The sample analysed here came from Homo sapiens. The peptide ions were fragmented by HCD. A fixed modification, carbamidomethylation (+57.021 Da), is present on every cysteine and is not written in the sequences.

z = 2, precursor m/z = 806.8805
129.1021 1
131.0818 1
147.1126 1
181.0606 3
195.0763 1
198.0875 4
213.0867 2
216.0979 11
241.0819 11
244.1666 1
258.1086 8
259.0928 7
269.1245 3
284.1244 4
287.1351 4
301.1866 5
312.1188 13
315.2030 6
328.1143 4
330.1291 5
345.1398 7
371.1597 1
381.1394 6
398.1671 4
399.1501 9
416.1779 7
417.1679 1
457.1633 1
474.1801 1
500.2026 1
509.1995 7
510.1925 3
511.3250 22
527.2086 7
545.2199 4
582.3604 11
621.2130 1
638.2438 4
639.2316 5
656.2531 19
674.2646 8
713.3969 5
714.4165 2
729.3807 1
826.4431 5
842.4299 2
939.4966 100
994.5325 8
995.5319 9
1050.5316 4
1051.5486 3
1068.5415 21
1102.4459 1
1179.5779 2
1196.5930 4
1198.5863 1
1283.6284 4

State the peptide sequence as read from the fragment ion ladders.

Given a precursor m/z of 806.8805 and a charge of 2+, the neutral mass equals 1611.746 Da.

y series, read from the C-terminus, starting from water plus a proton (19.018):
y1 147.1126: +128.0948 = K
y2 244.1666: +97.0540 = P
y3 301.1866: +57.0200 = G
y5 511.3250: +210.1384 = a gap, perhaps L/I + P
y6 582.3604: +71.0354 = A
y7 713.3969: +131.0365 = M
y8 842.4299: +129.0330 = E
y9 939.4966: +97.0667 = P
y10 1068.5415: +129.0449 = E
y11 1196.5930: +128.0515 = Q
y12 1283.6284: +87.0354 = S
Whole peptide (MH+) minus the last y ion: 329.13 = unidentified residues

Start at 1.007 (a proton) and follow the b series from the N-terminus:
b2 259.0928: +258.0855 = possibly E + E
b3 330.1291: +71.0363 = A
b4 417.1679: +87.0388 = S
b5 545.2199: +128.0520 = Q
b6 674.2646: +129.0447 = E
b? 1102.4459: +428.1813 = unidentified residues

Result: (258.0855 Da)ASQEPEMA(210.1384 Da)GPK, incomplete where a mass is shown.

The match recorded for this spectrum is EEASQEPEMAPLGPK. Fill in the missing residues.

Gap 258.0855 -> EE (258.085)
Gap 210.1384 -> PL (210.137)
Calculated mass 1611.745 Da; observed 1611.746 Da.

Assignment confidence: confident
Assigned peaks: {"939.4966": "y9", "511.3250": "y5", "1068.5415": "y10", "656.2531": "b6-H2O", "312.1188": "b3-H2O", "582.3604": "y6", "241.0819": "b2-H2O", "216.0979": "internal SQ", "399.1501": "b4-H2O", "674.2646": "b6", "258.1086": "internal QE", "345.1398": "internal SQE", "416.1779": "internal EASQ", "527.2086": "b5-H2O", "259.0928": "b2", "301.1866": "y3", "330.1291": "b3", "713.3969": "y7", "1196.5930": "y11", "1283.6284": "y12", "545.2199": "b5", "1050.5316": "y10-H2O", "198.0875": "internal SQ-H2O", "287.1351": "internal ASQ", "269.1245": "internal ASQ-H2O", "1179.5779": "y11-NH3", "842.4299": "y8", "1102.4459": "b10", "244.1666": "y2", "147.1126": "y1", "417.1679": "b4", "129.1021": "y1-H2O"}